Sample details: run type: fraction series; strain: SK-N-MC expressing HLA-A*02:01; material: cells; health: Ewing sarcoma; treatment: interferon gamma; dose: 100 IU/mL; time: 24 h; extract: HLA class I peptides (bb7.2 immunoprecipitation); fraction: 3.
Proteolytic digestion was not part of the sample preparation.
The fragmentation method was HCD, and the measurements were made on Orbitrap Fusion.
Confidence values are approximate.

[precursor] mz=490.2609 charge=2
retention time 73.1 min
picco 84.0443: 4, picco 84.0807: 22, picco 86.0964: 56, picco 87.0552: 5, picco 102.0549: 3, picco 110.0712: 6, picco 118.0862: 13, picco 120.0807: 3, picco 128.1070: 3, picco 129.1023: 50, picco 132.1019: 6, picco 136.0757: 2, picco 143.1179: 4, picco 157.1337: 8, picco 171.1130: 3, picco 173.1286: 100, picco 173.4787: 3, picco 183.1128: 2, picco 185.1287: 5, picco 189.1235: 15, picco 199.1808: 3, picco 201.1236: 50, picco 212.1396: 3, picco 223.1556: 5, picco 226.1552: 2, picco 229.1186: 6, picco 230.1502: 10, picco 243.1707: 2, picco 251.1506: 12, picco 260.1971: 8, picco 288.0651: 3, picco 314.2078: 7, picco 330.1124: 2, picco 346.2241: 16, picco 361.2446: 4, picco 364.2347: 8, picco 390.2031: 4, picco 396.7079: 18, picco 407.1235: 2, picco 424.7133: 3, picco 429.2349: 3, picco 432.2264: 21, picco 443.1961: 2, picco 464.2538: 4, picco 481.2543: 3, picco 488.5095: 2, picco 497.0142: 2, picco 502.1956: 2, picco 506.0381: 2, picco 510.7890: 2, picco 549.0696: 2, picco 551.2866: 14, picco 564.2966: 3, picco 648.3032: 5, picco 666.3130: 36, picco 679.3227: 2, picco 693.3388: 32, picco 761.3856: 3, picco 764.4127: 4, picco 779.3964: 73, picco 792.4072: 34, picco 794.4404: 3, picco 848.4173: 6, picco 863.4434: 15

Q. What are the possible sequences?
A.
1. SLLDSCTKL: very strong

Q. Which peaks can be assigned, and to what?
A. 84.0807: imm. K-NH3, 86.0964: imm. L/I, 132.1019: y1, 173.1286: a2, 183.1128: b2-H2O, 201.1236: b2, 212.1396: TK-H2O internal, 229.1186: LD internal, 230.1502: TK internal, 243.1707: y2-NH3, 260.1971: y2, 314.2078: b3, 361.2446: y3, 390.2031: y7(2+), 407.1235: DSCT internal, 424.7133: b8(2+), 429.2349: b4, 464.2538: y4, 481.2543: p-H2O(2+), 551.2866: y5, 648.3032: y6-H2O, 666.3130: y6, 761.3856: y7-H2O, 779.3964: y7, 848.4173: b8
Probable second peptide in the scan: HLLPCEVAV, 2+, precursor 490.77. Ions: 118.0862: y1, 189.1235: y2, 251.1506: b2, 364.2347: b3, 564.2966: b5, 693.3388: b6, 792.4072: b7, 863.4434: b8